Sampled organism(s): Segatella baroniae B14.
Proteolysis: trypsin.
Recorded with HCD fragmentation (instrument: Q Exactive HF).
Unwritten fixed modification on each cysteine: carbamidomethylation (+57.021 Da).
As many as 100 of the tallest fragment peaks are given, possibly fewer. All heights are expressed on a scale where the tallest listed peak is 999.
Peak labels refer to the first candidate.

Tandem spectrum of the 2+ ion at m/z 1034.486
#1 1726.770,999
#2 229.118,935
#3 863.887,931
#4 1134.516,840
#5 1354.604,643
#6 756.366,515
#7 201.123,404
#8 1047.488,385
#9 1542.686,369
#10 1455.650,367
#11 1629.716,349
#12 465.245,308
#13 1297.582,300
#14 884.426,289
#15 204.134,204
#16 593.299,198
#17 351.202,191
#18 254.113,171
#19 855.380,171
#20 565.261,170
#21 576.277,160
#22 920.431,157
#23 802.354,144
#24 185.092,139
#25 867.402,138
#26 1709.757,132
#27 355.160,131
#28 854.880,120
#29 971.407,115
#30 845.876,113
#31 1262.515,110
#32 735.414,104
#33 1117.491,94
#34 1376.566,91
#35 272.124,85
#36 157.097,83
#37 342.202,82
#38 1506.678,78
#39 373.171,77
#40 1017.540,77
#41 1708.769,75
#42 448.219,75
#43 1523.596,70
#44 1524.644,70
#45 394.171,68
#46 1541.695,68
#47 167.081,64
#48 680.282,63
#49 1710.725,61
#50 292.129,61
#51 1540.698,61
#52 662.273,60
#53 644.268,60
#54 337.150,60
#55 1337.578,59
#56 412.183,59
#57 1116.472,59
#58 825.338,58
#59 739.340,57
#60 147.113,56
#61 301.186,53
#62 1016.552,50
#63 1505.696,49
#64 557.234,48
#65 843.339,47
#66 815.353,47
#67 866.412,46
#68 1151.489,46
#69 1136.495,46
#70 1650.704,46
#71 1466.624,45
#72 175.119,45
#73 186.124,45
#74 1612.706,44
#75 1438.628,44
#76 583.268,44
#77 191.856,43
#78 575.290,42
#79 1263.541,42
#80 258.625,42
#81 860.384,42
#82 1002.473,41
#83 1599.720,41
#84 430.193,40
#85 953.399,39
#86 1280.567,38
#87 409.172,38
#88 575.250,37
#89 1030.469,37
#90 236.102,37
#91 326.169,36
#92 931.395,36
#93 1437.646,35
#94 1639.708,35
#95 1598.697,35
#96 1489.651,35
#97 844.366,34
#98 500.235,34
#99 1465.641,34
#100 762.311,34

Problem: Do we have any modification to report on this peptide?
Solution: No, none.

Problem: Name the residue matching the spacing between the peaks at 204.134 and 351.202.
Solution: A residue mass of 147.068, that of phenylalanine (F), matches the observed gap of 147.068.

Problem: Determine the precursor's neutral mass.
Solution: Take the m/z, subtract 1.00728, multiply what remains by 2, and you get 2066.957 Da.

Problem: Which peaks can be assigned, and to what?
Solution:
* 147.113 = y1+ +K
* 204.134 = y2+ +G
* 351.202 = y3+ +F
* 465.245 = y4+ +N
* 593.299 = y5+ +Q
* 756.366 = y6+ +Y
* 884.426 = y7+ +Q
* 1047.488 = y8+ +Y
* 1134.516 = y9+ +S
* 1297.582 = y10+ +Y
* 1354.604 = y11+ +G
* 1455.650 = y12+ +T
* 1542.686 = y13+ +S
* 1629.716 = y14+ +S
* 1726.770 = y15+ +P
* 863.887 = y15++
* 920.431 = y16++ +I
* 229.118 = b2+ +VE
* 342.202 = b3+ +I
* 186.124 = y2-H2O+
* 448.219 = y4-NH3+
* 576.277 = y5-NH3+
* 739.340 = y6-NH3+
* 867.402 = y7-NH3+
* 1030.469 = y8-NH3+
* 1117.491 = y9-NH3+
* 1280.567 = y10-NH3+
* 1337.578 = y11-NH3+
* 1437.646 = y12-H2O+
* 1438.628 = y12-NH3+
* 1708.769 = y15-H2O+
* 854.880 = y15-H2O++
* 855.380 = y15-NH3++
* 201.123 = a2+
* 157.097 = int. PS-CO
* 167.081 = int. PS-H2O
* 185.092 = int. PS
* 254.113 = int. PSS-H2O
* 272.124 = int. PSS
* 292.129 = int. YQ
* 373.171 = int. PSST
* 409.172 = int. STGY
* 430.193 = int. PSSTG

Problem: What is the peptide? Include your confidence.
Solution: VEIPSSTGYSYQYQNFGK [99%]

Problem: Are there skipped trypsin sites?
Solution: None present.

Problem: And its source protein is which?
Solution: Outer membrane protein (PBR_0606, D8DZK0), residues 705 to 722.